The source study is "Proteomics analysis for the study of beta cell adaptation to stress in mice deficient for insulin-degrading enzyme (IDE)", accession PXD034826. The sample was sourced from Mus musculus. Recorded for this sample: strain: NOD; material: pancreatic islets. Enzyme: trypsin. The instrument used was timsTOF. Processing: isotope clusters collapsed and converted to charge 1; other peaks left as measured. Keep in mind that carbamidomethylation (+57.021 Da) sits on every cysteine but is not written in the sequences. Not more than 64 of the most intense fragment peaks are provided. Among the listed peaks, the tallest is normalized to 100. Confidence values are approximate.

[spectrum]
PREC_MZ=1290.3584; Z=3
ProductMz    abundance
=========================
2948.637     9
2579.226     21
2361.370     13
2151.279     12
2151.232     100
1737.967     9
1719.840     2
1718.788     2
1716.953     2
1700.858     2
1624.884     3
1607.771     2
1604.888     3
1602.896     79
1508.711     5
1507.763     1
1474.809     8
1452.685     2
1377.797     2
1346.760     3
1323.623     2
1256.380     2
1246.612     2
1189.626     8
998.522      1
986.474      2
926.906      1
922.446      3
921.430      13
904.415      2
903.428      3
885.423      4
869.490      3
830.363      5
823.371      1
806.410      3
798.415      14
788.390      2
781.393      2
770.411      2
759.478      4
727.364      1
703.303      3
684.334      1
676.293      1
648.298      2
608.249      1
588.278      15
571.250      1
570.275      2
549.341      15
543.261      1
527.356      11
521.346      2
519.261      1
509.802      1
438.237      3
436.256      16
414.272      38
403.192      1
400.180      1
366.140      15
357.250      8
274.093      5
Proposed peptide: not identified